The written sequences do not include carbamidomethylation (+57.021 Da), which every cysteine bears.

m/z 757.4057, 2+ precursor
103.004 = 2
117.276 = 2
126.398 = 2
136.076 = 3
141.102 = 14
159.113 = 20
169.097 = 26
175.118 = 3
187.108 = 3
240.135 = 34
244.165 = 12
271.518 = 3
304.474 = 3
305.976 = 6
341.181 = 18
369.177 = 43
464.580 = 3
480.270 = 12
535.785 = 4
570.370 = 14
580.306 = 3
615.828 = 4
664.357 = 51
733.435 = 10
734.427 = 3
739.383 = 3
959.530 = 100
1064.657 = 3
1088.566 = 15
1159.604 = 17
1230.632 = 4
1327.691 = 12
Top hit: SVPAAEPEYPKGIR [99%]
Mods: none; Precursor error: +2.1 ppm; Intensity explained: 84%; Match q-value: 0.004; From protein: Adenylate kinase 2, mitochondrial (AK2, P54819); Precursor neutral mass: 1512.797 Da; Termini: one end was not made by the enzyme; Order not shown by the fragments: S1-V2, P7-E8, P10-I13
Explained peaks:
| m/z | ion |
|---|---|
| 959.530 | y8 |
| 664.357 | y12^2+ |
| 369.177 | internal PAAE |
| 240.135 | internal PAA |
| 169.097 | b2-H2O |
| 159.113 | a2 |
| 1159.604 | y10 |
| 1088.566 | y9 |
| 570.370 | y5 |
| 480.270 | y8^2+ |
| 1327.691 | y12 |
| 733.435 | y6 |
| 535.785 | y9-H2O^2+ |
| 1230.632 | y11 |
| 615.828 | y11^2+ |
| 175.118 | y1 |
| 187.108 | b2 |
| 580.306 | y10^2+ |
| 136.076 | imm(Y) |

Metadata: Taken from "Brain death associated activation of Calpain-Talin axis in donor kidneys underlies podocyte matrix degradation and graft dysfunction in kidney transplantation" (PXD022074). This one is from Homo sapiens. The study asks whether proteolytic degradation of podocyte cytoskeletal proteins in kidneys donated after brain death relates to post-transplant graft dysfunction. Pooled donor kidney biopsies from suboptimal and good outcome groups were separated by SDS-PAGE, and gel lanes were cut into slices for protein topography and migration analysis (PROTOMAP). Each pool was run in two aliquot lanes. Recorded for this sample: run type: fraction series; material: kidney cortex biopsy, pooled; fraction: gel slice 18. Digestion of the proteins employed trypsin. Mass spectrometer used: Q Exactive HF.